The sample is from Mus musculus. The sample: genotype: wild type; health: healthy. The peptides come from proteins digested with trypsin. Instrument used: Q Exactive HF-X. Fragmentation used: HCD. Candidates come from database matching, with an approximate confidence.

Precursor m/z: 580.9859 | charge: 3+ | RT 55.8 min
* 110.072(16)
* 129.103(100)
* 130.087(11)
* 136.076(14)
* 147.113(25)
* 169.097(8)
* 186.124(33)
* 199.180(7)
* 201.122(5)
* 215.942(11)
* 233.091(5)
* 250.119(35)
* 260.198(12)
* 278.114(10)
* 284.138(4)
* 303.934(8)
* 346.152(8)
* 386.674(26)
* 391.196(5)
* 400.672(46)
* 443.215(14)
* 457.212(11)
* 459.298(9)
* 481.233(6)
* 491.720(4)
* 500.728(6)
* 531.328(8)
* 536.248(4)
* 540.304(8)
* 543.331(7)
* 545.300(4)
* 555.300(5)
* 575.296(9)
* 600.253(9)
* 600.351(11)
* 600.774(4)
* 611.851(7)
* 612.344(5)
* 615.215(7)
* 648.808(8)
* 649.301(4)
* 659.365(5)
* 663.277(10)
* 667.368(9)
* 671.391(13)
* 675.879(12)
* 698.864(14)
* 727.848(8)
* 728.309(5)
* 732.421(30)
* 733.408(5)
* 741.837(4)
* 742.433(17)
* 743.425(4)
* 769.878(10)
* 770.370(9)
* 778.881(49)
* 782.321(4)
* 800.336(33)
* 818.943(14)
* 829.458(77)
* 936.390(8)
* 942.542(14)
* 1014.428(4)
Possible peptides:
1. NYLQLLDRHEPSKK	0.90
Modified residues: none | Chemical formula: C77H125N23O23 | Monoisotopic mass: 1739.9319 Da | Error: +2.3 ppm | Bonds covered: 5 of 13 | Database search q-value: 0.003 | Protein's organism: Mus musculus | Precursor neutral mass: 1739.936 Da
Peak annotations:
* 110.072(16) "immonium H"
* 129.103(100) "y1-H2O"
* 130.087(11) "y1-NH3"
* 136.076(14) "immonium Y"
* 147.113(25) "y1"
* 169.097(8) "n/a"
* 186.124(33) "n/a"
* 199.180(7) "n/a"
* 201.122(5) "n/a"
* 215.942(11) "n/a"
* 233.091(5) "n/a"
* 250.119(35) "a2"
* 260.198(12) "n/a"
* 278.114(10) "b2"
* 284.138(4) "n/a"
* 303.934(8) "n/a"
* 346.152(8) "n/a"
* 386.674(26) "n/a"
* 391.196(5) "b3"
* 400.672(46) "n/a"
* 443.215(14) "n/a"
* 457.212(11) "n/a"
* 459.298(9) "y4"
* 481.233(6) "n/a"
* 491.720(4) "n/a"
* 500.728(6) "n/a"
* 531.328(8) "n/a"
* 536.248(4) "n/a"
* 540.304(8) "n/a"
* 543.331(7) "n/a"
* 545.300(4) "n/a"
* 555.300(5) "n/a"
* 575.296(9) "n/a"
* 600.253(9) "n/a"
* 600.351(11) "n/a"
* 600.774(4) "n/a"
* 611.851(7) "y10^2"
* 612.344(5) "n/a"
* 615.215(7) "n/a"
* 648.808(8) "n/a"
* 649.301(4) "n/a"
* 659.365(5) "n/a"
* 663.277(10) "n/a"
* 667.368(9) "y11-NH3^2"
* 671.391(13) "n/a"
* 675.879(12) "y11^2"
* 698.864(14) "n/a"
* 727.848(8) "n/a"
* 728.309(5) "n/a"
* 732.421(30) "y12^2"
* 733.408(5) "n/a"
* 741.837(4) "n/a"
* 742.433(17) "n/a"
* 743.425(4) "n/a"
* 769.878(10) "n/a"
* 770.370(9) "n/a"
* 778.881(49) "n/a"
* 782.321(4) "n/a"
* 800.336(33) "n/a"
* 818.943(14) "n/a"
* 829.458(77) "n/a"
* 936.390(8) "n/a"
* 942.542(14) "n/a"
* 1014.428(4) "n/a"
Probably co-isolated: GKC(+57.02)TTDHISAAGPWLK [z=3] - b2 186.124, y2 260.198, b3 346.152, y4 543.331, y5 600.351, b6 663.277, y6 671.391, b7 800.336, y8 829.458, y9 942.542